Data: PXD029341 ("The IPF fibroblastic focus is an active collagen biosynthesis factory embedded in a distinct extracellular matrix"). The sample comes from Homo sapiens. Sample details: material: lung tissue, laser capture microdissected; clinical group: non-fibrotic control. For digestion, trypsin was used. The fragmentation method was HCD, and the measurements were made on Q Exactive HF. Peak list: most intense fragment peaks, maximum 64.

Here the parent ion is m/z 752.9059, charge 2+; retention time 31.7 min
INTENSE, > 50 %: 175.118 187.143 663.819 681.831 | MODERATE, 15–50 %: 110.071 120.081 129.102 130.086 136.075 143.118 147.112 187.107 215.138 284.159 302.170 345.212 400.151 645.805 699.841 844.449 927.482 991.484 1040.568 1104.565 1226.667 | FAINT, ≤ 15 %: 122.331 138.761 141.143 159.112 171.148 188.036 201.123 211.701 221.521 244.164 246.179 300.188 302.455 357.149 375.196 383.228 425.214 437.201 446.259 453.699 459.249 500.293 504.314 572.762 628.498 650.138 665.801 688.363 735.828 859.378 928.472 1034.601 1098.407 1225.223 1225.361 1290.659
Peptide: TISVIM(ox)K(fo)NQTPTK - highly likely
Calculated monoisotopic mass: 1503.7967 Da | Explained intensity: 41% | Backbone bonds with an ion: 9 of 12 | Protein: Sulfide:quinone oxidoreductase, mitochondrial (SQOR, Q9Y6N5) | Residues: 359-371 | Taxon: Homo sapiens
Peak assignments: y1-H2O 129.10; y1-NH3 130.09; y1 147.11; a2 187.14; b2 215.14; b3-H2O 284.16; internal-ISV 300.19; b3 302.17; y3 345.21; b4-H2O 383.23; y4 446.26; y6 688.36; y7 844.45; y8-CH4SO 927.48; y8 991.48; y9-CH4SO 1040.57; y9 1104.57; y11-CH4SO 1226.67; y11 1290.66